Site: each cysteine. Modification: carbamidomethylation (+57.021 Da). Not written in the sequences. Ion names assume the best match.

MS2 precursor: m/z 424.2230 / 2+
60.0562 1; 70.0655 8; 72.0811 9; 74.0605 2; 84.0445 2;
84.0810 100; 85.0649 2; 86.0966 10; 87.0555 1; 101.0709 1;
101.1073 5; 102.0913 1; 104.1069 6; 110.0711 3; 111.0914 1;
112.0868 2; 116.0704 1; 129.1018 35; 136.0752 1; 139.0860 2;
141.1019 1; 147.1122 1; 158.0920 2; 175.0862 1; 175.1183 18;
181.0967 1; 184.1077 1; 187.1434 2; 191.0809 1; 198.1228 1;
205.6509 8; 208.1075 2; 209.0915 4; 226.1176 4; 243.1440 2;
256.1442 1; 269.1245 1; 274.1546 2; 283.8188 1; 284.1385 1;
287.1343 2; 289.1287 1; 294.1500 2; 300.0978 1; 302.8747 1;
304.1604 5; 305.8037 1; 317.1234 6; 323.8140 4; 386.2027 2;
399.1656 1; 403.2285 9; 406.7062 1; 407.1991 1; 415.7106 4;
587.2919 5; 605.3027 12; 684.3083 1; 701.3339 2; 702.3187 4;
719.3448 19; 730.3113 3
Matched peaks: 84.0810 imm(K-NH3) | 129.1018 y1-H2O | 719.3448 y6 | 605.3027 y5 | 86.0966 imm(L/I) | 101.1073 a1 | 587.2919 y5-H2O | 702.3187 y6-NH3 | 415.7106 parent-NH3++ | 226.1176 b2-NH3 | 110.0711 imm(H) | 243.1440 b2 | 701.3339 b6 | 294.1500 y5-H2O++ | 147.1122 y1 | 87.0555 imm(N) | 684.3083 b6-NH3
Proposed peptide: KNHLEGK plus a sodium ion in place of a proton (+21.982 Da), site not determined
Match probability: 55%
Lower-ranked matches: KASAWER (15%); anything else (30%)
Another sequence also explains some of the peaks.

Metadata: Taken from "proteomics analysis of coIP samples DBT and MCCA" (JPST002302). Organism of origin: Mus musculus. Conditions of this sample: genotype: wild type; treatment: anti-MCCA antibody pull-down. The proteins underwent trypsin digestion. Which instrument and fragmentation? Q Exactive and HCD.